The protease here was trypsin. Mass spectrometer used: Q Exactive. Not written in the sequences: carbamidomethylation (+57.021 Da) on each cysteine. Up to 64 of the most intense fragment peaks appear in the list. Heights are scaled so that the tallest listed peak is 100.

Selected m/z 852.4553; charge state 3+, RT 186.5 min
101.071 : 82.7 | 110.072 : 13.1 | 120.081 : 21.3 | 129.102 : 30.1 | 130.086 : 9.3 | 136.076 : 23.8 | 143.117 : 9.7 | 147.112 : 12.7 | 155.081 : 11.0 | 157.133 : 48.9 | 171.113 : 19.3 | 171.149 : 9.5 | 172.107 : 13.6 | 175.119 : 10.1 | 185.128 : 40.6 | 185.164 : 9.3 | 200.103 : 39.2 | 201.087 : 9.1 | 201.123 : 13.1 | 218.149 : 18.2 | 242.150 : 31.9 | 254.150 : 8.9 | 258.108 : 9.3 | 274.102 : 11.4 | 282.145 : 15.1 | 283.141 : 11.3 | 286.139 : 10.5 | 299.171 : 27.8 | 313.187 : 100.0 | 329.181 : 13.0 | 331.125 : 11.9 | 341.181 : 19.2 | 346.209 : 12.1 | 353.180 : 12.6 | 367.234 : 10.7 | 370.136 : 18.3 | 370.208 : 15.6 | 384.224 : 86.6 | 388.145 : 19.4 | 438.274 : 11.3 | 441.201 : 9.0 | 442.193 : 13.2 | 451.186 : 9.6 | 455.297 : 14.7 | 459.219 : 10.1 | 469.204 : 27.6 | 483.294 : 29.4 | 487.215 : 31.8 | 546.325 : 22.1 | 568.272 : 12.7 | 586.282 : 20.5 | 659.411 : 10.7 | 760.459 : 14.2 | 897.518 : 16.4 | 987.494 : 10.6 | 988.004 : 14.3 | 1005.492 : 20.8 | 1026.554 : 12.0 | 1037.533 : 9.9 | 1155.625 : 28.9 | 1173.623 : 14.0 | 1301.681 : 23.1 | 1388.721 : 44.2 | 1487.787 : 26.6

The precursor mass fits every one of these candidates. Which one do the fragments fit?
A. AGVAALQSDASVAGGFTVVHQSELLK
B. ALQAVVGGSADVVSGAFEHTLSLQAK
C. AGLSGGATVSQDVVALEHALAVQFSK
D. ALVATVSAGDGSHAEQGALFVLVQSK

Choose B, ALQAVVGGSADVVSGAFEHTLSLQAK. How many b and y ions does each candidate match? 4 for A, 17 for B, 3 for C and 2 for D.

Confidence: 99%
Annotated peaks: 101.07 (immonium Q); 110.07 (immonium H); 120.08 (immonium F); 129.10 (y1-H2O); 130.09 (y1-NH3); 143.12 (internal-AV-CO); 147.11 (y1); 157.13 (a2); 171.11 (internal-AV); 172.11 (internal-QA-CO); 185.13 (b2); 200.10 (internal-QA); 201.12 (y2-NH3); 218.15 (y2); 242.15 (internal-LQ); 274.10 (internal-SAD); 286.14 (internal-ADV); 299.17 (internal-QAV); 313.19 (b3); 329.18 (y3-NH3); 331.13 (internal-GSAD); 346.21 (y3); 384.22 (b4); 455.30 (a5); 483.29 (b5); 546.33 (y5); 659.41 (y6); 760.46 (y7); 897.52 (y8); 987.49 (y20++); 988.00 (y20++ isotope); 1026.55 (y9); 1155.63 (y10-H2O); 1173.62 (y10); 1301.68 (y12); 1388.72 (y13); 1487.79 (y14)